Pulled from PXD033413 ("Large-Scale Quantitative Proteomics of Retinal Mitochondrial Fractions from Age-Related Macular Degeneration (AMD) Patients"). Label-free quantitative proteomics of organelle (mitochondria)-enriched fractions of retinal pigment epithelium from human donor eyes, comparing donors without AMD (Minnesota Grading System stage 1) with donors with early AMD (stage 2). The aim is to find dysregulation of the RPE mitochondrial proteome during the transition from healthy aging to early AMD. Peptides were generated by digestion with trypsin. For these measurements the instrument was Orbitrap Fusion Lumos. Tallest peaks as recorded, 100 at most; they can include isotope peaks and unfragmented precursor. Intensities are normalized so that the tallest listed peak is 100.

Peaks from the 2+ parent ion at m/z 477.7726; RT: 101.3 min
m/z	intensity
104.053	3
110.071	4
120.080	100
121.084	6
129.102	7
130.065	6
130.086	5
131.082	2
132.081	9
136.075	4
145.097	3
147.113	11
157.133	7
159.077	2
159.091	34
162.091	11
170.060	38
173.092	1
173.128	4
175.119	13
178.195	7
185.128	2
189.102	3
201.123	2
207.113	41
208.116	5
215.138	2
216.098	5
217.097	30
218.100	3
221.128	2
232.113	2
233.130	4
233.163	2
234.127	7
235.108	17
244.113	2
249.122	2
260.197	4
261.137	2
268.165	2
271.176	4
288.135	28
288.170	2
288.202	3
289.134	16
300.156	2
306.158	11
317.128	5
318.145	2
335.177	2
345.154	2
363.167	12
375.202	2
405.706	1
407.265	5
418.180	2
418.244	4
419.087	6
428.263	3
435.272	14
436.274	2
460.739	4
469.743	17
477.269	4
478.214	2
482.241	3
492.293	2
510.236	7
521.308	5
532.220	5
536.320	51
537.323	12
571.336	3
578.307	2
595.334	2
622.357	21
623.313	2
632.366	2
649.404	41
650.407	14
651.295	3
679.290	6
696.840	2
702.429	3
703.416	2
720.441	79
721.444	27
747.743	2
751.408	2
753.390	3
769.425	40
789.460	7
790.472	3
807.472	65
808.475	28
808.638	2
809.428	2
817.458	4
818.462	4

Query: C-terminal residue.
Arginine, R.

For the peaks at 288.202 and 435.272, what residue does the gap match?
For a gap of 147.070, the match is phenylalanine (F), with residue mass 147.068.

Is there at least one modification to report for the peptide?
No modifications to list.

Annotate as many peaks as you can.
y1 +R (175.119), y2 +L (288.202), y3 +F (435.272), y4 +T (536.320), y5 +L (649.404), y6 +A (720.441), y7 +S (807.472), b2 +FS (235.108), y2-NH3 (271.176), y3-NH3 (418.244), y6-H2O (702.429), y6-NH3 (703.416), y7-H2O (789.460), b2-H2O (217.097), b3-H2O (288.135), a2 (207.113), internal SA-CO (131.082), internal AL-CO (157.133), internal SA (159.077), internal AL (185.128), internal LT (215.138), internal TF-CO (221.128), internal TF (249.122), immonium F (120.080), immonium F+i (121.084), a2+i (208.116), b2-H2O+i (218.100), y3+i (436.274), y4+i (537.323), y5+i (650.407), y6+i (721.444), y7+i (808.475)

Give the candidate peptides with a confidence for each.
FSALTFLR (secure)
Likely interfering peptide: WFTNFLK (2+, m/z 478.25): y1 (147.113), y2 (260.197), y3 (407.265), y4 (521.308), y5 (622.357), y6 (769.425)